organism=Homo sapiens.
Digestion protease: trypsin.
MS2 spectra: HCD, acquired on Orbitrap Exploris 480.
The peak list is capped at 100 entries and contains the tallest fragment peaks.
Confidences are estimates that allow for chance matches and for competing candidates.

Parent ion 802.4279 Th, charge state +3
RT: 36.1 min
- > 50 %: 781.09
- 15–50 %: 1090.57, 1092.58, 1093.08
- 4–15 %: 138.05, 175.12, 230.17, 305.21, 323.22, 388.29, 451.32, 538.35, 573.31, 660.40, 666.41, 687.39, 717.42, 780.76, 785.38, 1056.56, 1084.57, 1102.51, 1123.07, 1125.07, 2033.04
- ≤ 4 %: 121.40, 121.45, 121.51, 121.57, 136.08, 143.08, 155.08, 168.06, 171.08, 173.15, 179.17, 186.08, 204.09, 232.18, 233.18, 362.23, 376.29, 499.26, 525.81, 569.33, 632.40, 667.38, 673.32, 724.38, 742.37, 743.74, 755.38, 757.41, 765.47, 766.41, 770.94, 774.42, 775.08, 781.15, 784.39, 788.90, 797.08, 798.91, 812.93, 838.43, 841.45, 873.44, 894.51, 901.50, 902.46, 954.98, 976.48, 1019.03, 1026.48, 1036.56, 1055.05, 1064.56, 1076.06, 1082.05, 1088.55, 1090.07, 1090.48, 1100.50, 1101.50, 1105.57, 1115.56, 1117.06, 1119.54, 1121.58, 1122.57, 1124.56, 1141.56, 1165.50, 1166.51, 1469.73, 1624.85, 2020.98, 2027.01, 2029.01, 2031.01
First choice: (+42.01)-ANK(+304.21)GPSYGM(+15.99)SREVQSK(+304.21)
Probability correct: 90%
Molecular formula: C90[13C]14H171N25[15N]4O33S; Share of listed intensity explained: 38%; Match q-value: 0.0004; Protein match: Transgelin (TAGLN, Q01995); Position in protein: 2-17; Taxon: Homo sapiens; Neutral mass: 2404.262 Da
Ions assigned:
precursor-CH4SO^3: 781.09
tag ion: 305.21
b4: 717.42
b3: 660.40
y1: 451.32
y2: 538.35
y3: 666.41
y13-CH4SO^2: 841.45
b7: 1064.56
a3: 632.40
y5: 894.51
y4: 765.47
y6^2: 525.81
y7^2: 569.33
Y immonium: 136.08
b6: 901.50
b8: 1121.58
y12-CH4SO: 1624.85
y13^2: 873.44